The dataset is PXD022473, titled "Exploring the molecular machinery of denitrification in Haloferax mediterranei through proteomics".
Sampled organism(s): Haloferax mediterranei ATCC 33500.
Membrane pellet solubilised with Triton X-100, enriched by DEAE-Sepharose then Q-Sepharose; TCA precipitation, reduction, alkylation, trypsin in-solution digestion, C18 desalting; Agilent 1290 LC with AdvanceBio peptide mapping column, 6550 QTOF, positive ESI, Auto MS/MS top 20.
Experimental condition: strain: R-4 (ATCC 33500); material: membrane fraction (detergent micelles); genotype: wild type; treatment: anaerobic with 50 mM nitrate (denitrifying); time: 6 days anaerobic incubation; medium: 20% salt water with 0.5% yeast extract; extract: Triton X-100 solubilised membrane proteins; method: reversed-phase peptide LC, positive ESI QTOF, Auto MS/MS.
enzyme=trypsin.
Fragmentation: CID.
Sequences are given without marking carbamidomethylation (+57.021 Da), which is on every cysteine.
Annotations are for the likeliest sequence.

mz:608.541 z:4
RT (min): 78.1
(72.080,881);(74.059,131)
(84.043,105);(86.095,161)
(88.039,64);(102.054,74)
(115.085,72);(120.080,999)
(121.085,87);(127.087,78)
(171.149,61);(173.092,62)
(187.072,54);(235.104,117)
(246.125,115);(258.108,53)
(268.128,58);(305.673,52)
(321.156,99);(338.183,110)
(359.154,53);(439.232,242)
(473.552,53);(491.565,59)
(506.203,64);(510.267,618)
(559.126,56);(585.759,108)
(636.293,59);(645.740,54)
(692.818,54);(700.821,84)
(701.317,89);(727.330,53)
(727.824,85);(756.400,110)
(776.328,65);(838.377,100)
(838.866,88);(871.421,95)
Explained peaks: 338.183 (y2 +YR) | 439.232 (y3 +T) | 510.267 (y4 +A) | 756.400 (y6 +FV) | 871.421 (y7 +D) | 187.072 (b2 +EG) | 585.759 (b10++) | 473.552 (b12+++ +FT) | 838.377 (b15++ +AAD) | 321.156 (y2-NH3) | 268.128 (b3-H2O) | 700.821 (b12-H2O++) | 701.317 (b12-NH3++) | 102.054 (a1) | 173.092 (int(TA)) | 258.108 (int(AAD)) | 359.154 (int(TAAD)) | 72.080 (imm V) | 74.059 (imm T) | 88.039 (imm D) | 120.080 (imm F) | 121.085 (imm F M+1)
Top candidate: EGVK[+43.0058]FHNGEEFTAADFVATYR
Posterior probability: 0.35
Observed mass: 2430.135 Da